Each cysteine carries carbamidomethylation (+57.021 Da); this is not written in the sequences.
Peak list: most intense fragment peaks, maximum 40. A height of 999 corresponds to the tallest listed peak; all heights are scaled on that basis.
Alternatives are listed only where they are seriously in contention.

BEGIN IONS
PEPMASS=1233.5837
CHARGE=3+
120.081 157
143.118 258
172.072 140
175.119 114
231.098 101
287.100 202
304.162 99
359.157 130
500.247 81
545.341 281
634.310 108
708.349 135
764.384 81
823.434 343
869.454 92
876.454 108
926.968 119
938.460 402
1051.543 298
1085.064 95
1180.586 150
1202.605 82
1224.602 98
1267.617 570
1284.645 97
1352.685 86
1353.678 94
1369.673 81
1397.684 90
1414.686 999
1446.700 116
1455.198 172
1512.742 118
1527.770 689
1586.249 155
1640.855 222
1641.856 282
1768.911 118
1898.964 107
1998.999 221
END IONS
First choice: GINGDAFDGN[Deamidated]GNYSFGITEQIIFSEIDYDKIER [45%]; or GINGDAFDGNGN[Deamidated]YSFGITEQIIFSEIDYDKIER [40%]
Measured neutral mass: 3697.729 Da
Identified fragments, assuming the first:
- y1, 175.119
- y2, 304.162
- y4, 545.341
- y6, 823.434
- y7, 938.460
- y8, 1051.543
- y9, 1180.586
- y10, 1267.617
- y10++, 634.310
- y11, 1414.686
- y12, 1527.770
- y12++, 764.384
- y13, 1640.855
- y14, 1768.911
- y16, 1998.999
- y18++, 1085.064
- y25++, 1455.198
- y27++, 1586.249
- y14-NH3++, 876.454
- a2, 143.118
- internal-NG, 172.072
- internal-TE, 231.098
- internal-NGD, 287.100
- internal-TEQ, 359.157
- F immonium, 120.081
- y13 isotope, 1641.856

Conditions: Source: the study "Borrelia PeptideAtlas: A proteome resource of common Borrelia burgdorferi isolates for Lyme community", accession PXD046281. The sample material stems from Borreliella burgdorferi. Sample conditions: run type: fraction series; strain: B31-5A4; extract: total proteome, high pH reversed-phase fractionation; fraction: fraction 2.